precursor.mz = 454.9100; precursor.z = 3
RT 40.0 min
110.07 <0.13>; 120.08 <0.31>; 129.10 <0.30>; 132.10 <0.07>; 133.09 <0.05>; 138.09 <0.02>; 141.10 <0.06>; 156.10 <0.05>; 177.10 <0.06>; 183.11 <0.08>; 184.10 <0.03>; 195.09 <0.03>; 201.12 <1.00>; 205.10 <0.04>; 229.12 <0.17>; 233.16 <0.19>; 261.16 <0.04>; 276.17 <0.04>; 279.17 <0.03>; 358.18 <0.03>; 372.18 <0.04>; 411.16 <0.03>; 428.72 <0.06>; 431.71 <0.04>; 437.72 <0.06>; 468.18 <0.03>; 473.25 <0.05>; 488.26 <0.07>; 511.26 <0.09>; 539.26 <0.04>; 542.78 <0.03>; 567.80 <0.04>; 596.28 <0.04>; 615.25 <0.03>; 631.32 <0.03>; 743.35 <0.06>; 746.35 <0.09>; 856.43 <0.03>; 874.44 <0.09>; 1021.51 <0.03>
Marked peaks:
y1	132.10
y2	279.17
y4	473.25
y6	631.32
y7	746.35
y8	874.44
y8++	437.72
y9	1021.51
y9++	511.26
y10++	567.80
b2	229.12
b10++	542.78
y2-H2O	261.16
y8-H2O	856.43
y8-H2O++	428.72
a2	201.12
internal GF-CO	177.10
internal HG	195.09
internal GF	205.10
internal FK	276.17
internal DSAH	411.16
imm(H)	110.07
imm(F)	120.08
First choice: DLLFKDSAHGFL, probability 0.90
Modifications: none; Precursor error: +7.5 ppm; Intensity explained: 69%; Backbone bonds with an ion: 8 of 11; Observed mass: 1361.708 Da; Order not fixed by the main ion series: D1-L2, S7-A8, H9-G10

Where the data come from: The sample originates from Homo sapiens. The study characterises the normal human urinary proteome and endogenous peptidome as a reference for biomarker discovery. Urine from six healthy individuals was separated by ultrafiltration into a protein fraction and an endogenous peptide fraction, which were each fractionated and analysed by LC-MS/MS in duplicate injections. Experimental condition: material: urine; clinical group: healthy; extract: protein fraction (ultrafiltration retentate, digested); fraction: fraction 6; method: LC-MS/MS, Q Exactive. Which fragmentation method? HCD.